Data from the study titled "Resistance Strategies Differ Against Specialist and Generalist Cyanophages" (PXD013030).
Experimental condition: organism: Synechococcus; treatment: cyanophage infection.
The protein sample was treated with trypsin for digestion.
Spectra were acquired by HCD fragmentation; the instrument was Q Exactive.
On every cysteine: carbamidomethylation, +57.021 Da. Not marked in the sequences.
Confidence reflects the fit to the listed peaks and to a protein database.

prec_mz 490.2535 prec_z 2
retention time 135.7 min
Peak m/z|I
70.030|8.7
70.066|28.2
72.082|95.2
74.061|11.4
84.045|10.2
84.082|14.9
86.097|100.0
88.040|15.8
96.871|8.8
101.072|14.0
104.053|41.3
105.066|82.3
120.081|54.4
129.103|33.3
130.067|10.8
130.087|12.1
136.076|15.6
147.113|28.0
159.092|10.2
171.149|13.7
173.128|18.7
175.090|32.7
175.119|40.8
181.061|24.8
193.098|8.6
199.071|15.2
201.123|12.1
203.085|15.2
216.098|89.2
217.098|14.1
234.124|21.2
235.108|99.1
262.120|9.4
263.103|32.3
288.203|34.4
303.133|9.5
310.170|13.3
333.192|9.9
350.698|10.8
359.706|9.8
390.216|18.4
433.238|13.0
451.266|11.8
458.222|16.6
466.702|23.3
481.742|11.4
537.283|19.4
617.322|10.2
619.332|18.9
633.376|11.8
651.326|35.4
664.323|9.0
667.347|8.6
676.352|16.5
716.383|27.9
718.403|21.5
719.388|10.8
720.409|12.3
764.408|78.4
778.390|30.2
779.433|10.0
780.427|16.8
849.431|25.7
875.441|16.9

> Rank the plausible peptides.
SQINFGWK, very high, 99%

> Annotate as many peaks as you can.
imm. Q-17 at 84.05 | imm. K-17 at 84.08 | imm. L/I at 86.10 | imm. Q at 101.07 | imm. F at 120.08 | y1-18 at 129.10 | y1-17 at 130.09 | y1 at 147.11 | imm. W at 159.09 | b2-17 at 199.07 | b2 at 216.10 | y2 at 333.19 | y3 at 390.22 | precursor-17^2 at 481.74 | y4 at 537.28 | y5 at 651.33 | y6 at 764.41 | y7-17 at 875.44

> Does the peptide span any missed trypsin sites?
None were missed.